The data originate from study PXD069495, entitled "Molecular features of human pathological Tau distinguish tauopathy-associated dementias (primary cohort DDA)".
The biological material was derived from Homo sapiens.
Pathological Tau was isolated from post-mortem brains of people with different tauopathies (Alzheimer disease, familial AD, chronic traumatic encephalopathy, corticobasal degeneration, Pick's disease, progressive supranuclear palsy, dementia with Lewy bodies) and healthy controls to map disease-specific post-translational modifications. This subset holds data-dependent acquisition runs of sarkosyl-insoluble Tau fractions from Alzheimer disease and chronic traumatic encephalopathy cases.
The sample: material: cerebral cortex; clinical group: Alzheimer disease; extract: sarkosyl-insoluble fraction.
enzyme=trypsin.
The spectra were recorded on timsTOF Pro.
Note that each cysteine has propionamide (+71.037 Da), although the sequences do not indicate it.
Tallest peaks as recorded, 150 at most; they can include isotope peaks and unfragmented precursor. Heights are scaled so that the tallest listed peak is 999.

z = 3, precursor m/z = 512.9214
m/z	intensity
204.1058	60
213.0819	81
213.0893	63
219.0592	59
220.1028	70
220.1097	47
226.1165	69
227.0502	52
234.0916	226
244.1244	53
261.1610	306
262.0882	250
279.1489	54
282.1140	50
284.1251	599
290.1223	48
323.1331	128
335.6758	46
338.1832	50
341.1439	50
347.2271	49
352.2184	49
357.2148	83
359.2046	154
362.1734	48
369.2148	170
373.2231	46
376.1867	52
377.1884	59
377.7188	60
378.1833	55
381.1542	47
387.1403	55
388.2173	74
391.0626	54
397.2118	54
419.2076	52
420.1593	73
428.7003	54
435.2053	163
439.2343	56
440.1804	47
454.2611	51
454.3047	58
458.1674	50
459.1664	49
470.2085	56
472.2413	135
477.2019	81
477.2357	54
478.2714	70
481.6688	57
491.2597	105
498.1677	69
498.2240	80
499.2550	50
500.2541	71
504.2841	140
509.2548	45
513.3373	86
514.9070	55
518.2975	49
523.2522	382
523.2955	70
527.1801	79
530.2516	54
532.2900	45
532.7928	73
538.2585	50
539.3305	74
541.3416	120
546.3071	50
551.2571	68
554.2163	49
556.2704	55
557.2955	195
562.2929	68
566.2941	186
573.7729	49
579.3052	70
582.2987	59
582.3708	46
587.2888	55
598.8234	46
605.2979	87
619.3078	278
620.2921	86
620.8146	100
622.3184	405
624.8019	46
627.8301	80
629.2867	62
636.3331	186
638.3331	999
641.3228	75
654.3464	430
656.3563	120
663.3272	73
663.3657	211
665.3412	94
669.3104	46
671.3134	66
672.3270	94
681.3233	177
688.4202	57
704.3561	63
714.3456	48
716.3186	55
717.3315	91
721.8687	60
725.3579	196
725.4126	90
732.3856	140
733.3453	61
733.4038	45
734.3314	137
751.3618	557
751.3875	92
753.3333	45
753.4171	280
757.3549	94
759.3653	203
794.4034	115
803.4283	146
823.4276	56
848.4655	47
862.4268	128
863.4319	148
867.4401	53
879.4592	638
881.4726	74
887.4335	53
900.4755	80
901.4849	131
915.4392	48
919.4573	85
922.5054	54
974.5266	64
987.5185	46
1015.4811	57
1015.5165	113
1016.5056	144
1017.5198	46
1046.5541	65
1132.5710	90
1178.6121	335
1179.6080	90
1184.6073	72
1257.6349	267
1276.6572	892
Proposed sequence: SCPDAIKEVFDNK (99%)
PTMs: only the fixed ones
Theoretical neutral mass: 1535.7290 Da
Precursor mass error: +8.7 ppm
Intensity explained: 39%
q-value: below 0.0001
Species: Homo sapiens
Order taken from the database: A5-I6, N12-K13
Ion assignments: 234.0916 -> a2, 261.1610 -> y2, 262.0882 -> b2, 284.1251 -> PDA internal, 357.2148 -> KEV internal, 362.1734 -> VFD internal, 376.1867 -> y3, 397.2118 -> PDAI internal, 504.2841 -> KEVF internal, 523.2522 -> y4, 523.2955 -> y9-H2O++, 532.2900 -> y9++, 605.2979 -> y5-NH3, 622.3184 -> y5, 638.3331 -> y11++, 654.3464 -> PDAIKE internal, 725.3579 -> y12++, 733.3453 -> y6-H2O, 734.3314 -> y6-NH3, 751.3618 -> y6, 862.4268 -> y7-NH3, 879.4592 -> y7, 887.4335 -> a8, 915.4392 -> b8, 974.5266 -> y8-H2O, 1046.5541 -> y9-NH3, 1178.6121 -> y10, 1179.6080 -> y10 13C, 1257.6349 -> y11-H2O